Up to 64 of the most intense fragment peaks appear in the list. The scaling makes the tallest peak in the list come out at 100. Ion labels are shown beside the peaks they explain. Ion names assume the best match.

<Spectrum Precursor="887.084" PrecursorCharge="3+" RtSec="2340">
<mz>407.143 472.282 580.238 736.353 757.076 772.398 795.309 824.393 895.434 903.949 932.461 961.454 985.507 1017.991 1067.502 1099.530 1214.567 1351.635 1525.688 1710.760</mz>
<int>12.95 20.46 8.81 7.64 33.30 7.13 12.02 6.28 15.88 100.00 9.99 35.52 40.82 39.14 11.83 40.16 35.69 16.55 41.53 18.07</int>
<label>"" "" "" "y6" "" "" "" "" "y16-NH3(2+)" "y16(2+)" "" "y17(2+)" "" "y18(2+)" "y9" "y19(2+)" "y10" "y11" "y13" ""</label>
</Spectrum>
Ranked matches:
1. AFNEYLDPLASSHFTTEGEVEFR - 90%
Theoretical neutral mass: 2658.2238 Da; Explained intensity: 67%; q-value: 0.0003

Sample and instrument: The sample was sourced from Arabidopsis thaliana. Sample details: material: rosette leaf, StrepTactin affinity eluate. Digestion of the proteins employed trypsin. Tandem mass spectra were obtained on Q Exactive.